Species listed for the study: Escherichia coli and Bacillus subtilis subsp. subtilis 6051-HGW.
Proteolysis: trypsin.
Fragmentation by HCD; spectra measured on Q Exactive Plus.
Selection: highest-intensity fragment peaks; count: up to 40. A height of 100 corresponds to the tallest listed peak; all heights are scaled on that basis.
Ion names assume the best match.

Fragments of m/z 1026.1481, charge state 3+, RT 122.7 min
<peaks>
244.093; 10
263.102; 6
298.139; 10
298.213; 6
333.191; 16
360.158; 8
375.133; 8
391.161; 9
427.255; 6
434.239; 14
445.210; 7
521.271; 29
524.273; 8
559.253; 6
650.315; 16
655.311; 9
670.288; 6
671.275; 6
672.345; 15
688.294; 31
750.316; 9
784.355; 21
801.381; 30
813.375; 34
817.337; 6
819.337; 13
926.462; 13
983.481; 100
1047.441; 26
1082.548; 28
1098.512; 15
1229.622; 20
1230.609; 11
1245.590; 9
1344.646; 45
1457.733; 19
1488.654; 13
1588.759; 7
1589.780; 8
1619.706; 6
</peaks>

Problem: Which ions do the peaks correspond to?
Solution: 244.093 internal EN; 263.102 internal DF; 298.139 internal EPA; 298.213 b3; 333.191 y2; 360.158 internal MID; 375.133 internal ENM; 391.161 internal EFGG; 427.255 b4; 434.239 y3; 445.210 internal PAEF; 521.271 y4; 524.273 b5-17; 559.253 internal PAEFGG; 650.315 y5; 655.311 b6-17; 672.345 b6; 784.355 b7-17; 801.381 b7; 813.375 y6; 926.462 y7; 983.481 y8; 1082.548 y9; 1098.512 b10; 1229.622 y10; 1245.590 b11; 1344.646 y11; 1457.733 y12; 1488.654 b14; 1588.759 y13; 1619.706 b15

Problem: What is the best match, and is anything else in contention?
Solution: ALLENMEPAEFGGEMIDFVGLYESTWK
Confidence in the match: near certain

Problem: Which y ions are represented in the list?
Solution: y2, y3, y4, y5, y6, y7, y8, y9, y10, y11, y12 and y13.

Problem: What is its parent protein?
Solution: Cysteine desulfurase SufS (sufS, O32164, Bacillus subtilis), residues 239 to 265.